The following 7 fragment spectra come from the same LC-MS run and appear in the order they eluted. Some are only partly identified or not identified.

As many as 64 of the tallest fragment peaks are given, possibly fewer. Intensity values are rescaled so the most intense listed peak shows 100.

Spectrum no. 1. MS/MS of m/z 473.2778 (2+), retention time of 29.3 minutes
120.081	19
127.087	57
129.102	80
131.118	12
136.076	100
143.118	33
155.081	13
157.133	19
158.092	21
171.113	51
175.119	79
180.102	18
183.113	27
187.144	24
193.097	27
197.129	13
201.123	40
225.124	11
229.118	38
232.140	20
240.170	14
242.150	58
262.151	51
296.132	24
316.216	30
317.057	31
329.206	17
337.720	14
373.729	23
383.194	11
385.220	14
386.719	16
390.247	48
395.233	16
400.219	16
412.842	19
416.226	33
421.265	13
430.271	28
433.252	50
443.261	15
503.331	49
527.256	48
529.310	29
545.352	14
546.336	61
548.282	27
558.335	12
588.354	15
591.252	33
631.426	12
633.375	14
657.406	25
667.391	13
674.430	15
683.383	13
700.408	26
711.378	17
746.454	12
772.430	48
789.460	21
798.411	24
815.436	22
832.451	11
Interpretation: ALQSLK[+43.0058]SR [90%]
Calculated mass: 944.5403 Da
Matched intensity: 20%
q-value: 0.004
Taxon: Salpingoeca rosetta
Order not shown by the fragments: A1-S4
Fragment assignments: 175.119 -> y1+, 262.151 -> y2+, 433.252 -> y3+, 546.336 -> y4+, 400.219 -> b4+, 158.092 -> y1-NH3+, 416.226 -> y3-NH3+, 529.310 -> y4-NH3+, 383.194 -> b4-NH3+, 157.133 -> a2+

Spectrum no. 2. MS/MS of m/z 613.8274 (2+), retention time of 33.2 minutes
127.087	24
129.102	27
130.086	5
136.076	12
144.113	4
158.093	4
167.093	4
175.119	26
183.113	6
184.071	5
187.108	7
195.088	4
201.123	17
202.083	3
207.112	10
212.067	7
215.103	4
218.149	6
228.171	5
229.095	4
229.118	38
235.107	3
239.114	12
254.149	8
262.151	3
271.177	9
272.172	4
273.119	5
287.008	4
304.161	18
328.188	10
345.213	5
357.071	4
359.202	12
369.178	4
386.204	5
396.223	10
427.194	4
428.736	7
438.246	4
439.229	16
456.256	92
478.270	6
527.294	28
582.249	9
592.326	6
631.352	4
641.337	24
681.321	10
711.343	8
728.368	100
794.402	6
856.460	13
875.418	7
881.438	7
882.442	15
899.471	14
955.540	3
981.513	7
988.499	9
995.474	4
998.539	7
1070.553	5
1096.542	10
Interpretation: IDVK[+43.0058]SNAPPSR [90%]
Calculated mass: 1225.6415 Da
Matched intensity: 62%
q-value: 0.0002
Taxon: Salpingoeca rosetta
Order not shown by the fragments: I1-D2
Fragment assignments: 175.119 -> y1+, 262.151 -> y2+, 359.202 -> y3+, 456.256 -> y4+, 527.294 -> y5+, 641.337 -> y6+, 728.368 -> y7+, 899.471 -> y8+, 998.539 -> y9+, 229.118 -> b2+, 328.188 -> b3+, 386.204 -> b7++, 158.093 -> y1-NH3+, 438.246 -> y4-H2O+, 439.229 -> y4-NH3+, 711.343 -> y7-NH3+, 882.442 -> y8-NH3+, 981.513 -> y9-NH3+, 1096.542 -> y10-NH3+, 201.123 -> a2+, 184.071 -> SN-H2O internal, 187.108 -> DV-CO internal, 202.083 -> SN internal, 215.103 -> DV internal, 271.177 -> VK[+43.0058] internal, 273.119 -> SNA internal

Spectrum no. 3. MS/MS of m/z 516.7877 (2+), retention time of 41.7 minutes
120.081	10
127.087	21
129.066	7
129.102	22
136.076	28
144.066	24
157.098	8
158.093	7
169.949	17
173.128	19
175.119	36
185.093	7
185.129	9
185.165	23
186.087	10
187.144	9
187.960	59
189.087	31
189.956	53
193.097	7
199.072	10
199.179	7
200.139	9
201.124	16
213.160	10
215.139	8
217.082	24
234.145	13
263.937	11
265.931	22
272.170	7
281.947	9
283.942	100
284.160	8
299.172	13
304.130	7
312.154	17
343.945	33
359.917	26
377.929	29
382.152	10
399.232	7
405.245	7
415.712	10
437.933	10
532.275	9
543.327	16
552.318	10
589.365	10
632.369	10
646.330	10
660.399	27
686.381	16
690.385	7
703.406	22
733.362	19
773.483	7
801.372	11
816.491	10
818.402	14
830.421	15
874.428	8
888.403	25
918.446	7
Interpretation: DTIANLK[+43.0058]SK [40%]
Fragment assignments: 234.145 -> y2+, 405.245 -> y3+, 632.369 -> y5+, 703.406 -> y6+, 816.491 -> y7+, 217.082 -> b2+, 129.102 -> y1-H2O+, 686.381 -> y6-NH3+, 199.072 -> b2-H2O+, 312.154 -> b3-H2O+, 189.087 -> a2+

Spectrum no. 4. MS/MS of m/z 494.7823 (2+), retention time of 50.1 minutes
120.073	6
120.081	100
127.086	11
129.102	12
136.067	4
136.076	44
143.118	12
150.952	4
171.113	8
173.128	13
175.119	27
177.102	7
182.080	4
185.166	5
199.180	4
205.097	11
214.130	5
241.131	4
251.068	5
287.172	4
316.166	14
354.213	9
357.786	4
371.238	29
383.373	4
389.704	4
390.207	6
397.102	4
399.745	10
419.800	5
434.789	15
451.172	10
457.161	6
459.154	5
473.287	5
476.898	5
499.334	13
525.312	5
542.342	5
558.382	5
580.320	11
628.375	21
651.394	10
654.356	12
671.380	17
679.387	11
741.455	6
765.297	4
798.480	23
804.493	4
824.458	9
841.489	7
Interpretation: FGIEK[+43.0058]PVR [75%]; or [+43.0058]-FGIEKPVR [10%]
Taxon: Salpingoeca rosetta
Fragment assignments (first sequence): 175.119 -> y1+, 371.238 -> y3+, 542.342 -> y4+, 671.380 -> y5+, 841.489 -> y7+, 205.097 -> b2+, 354.213 -> y3-NH3+, 525.312 -> y4-NH3+, 654.356 -> y5-NH3+, 824.458 -> y7-NH3+, 177.102 -> a2+, 143.118 -> GI-CO internal, 171.113 -> GI internal, 120.081 -> imm. F

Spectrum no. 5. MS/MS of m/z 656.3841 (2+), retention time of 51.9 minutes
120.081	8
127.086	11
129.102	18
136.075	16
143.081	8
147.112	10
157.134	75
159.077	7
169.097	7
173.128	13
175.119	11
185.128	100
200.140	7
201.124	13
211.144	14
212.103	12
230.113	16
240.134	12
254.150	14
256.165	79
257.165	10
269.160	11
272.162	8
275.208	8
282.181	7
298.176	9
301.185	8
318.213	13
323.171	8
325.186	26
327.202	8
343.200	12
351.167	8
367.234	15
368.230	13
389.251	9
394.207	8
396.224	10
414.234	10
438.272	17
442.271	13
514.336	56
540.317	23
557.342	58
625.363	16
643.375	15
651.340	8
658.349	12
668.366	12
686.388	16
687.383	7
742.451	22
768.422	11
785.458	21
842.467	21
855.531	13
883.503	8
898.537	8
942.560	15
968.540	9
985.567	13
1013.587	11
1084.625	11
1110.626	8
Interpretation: ALAASLVEPAAK[+43.0058]K [90%]
Calculated mass: 1310.7558 Da
Matched intensity: 59%
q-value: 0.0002
Taxon: Salpingoeca rosetta
Order not shown by the fragments: A1-L2, P9-A10
Fragment assignments: 147.112 -> y1+, 318.213 -> y2+, 389.251 -> y3+, 557.342 -> y5+, 686.388 -> y6+, 785.458 -> y7+, 898.537 -> y8+, 985.567 -> y9+, 185.128 -> b2+, 256.165 -> b3+, 327.202 -> b4+, 414.234 -> b5+, 129.102 -> y1-H2O+, 301.185 -> y2-NH3+, 540.317 -> y5-NH3+, 668.366 -> y6-H2O+, 768.422 -> y7-NH3+, 968.540 -> y9-NH3+, 1110.626 -> y11-NH3+, 396.224 -> b5-H2O+, 157.134 -> a2+, 143.081 -> AA internal, 159.077 -> AS internal, 169.097 -> PA internal, 173.128 -> SL-CO internal, 201.124 -> SL internal, 212.103 -> AAS-H2O internal, 230.113 -> AAS internal, 240.134 -> PAA internal, 254.150 -> ASL-H2O internal, 272.162 -> ASL internal, 343.200 -> LAAS internal

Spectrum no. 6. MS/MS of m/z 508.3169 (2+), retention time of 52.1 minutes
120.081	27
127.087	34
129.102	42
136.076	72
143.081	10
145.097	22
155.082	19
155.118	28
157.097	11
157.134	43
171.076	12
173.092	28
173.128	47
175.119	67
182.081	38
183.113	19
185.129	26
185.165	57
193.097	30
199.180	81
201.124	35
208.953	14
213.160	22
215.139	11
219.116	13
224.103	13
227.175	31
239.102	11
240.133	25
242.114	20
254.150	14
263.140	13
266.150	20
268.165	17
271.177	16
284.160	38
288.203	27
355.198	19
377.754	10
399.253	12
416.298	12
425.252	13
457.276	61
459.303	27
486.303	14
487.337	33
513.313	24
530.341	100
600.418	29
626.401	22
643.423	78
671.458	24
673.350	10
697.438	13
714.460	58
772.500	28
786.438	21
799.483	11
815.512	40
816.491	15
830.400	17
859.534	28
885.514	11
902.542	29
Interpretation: LSTALAK[+43.0058]LR [90%]
Calculated mass: 1014.6186 Da
Matched intensity: 38%
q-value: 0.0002
Taxon: Salpingoeca rosetta
Order not shown by the fragments: none
Fragment assignments: 175.119 -> y1+, 288.203 -> y2+, 459.303 -> y3+, 530.341 -> y4+, 643.423 -> y5+, 714.460 -> y6+, 815.512 -> y7+, 902.542 -> y8+, 201.124 -> b2+, 271.177 -> y2-NH3+, 513.313 -> y4-NH3+, 626.401 -> y5-NH3+, 697.438 -> y6-NH3+, 399.253 -> y7-H2O++, 885.514 -> y8-NH3+, 183.113 -> b2-H2O+, 284.160 -> b3-H2O+, 355.198 -> b4-H2O+, 173.128 -> a2+

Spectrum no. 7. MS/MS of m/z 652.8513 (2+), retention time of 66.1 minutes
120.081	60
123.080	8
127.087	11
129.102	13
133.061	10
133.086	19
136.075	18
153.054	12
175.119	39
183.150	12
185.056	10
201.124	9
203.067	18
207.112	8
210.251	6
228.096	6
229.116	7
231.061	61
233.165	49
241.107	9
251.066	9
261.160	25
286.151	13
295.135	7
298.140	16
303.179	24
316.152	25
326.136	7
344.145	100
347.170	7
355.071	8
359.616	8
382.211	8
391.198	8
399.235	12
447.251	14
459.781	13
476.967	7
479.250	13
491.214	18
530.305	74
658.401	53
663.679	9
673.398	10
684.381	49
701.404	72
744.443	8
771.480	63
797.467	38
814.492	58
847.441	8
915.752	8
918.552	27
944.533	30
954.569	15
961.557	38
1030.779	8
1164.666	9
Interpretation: DDLFIK[+43.0058]NIQR [90%]
Calculated mass: 1303.6884 Da
Matched intensity: 63%
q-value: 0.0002
Taxon: Salpingoeca rosetta
Order not shown by the fragments: N7-I8
Fragment assignments: 175.119 -> y1+, 303.179 -> y2+, 530.305 -> y4+, 701.404 -> y5+, 814.492 -> y6+, 961.557 -> y7+, 231.061 -> b2+, 344.145 -> b3+, 491.214 -> b4+, 286.151 -> y2-NH3+, 399.235 -> y3-NH3+, 684.381 -> y5-NH3+, 797.467 -> y6-NH3+, 944.533 -> y7-NH3+, 326.136 -> b3-H2O+, 203.067 -> a2+, 316.152 -> a3+, 201.124 -> DL-CO internal, 229.116 -> DL internal, 233.165 -> LF-CO internal, 261.160 -> LF internal, 120.081 -> imm. F

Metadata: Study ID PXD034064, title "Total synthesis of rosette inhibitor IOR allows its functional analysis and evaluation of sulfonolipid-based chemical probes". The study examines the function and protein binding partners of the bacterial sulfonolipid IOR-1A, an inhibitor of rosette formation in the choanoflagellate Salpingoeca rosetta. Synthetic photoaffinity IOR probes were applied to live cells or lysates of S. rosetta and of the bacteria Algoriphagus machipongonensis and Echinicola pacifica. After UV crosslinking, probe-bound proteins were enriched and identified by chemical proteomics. Proteins were digested with trypsin.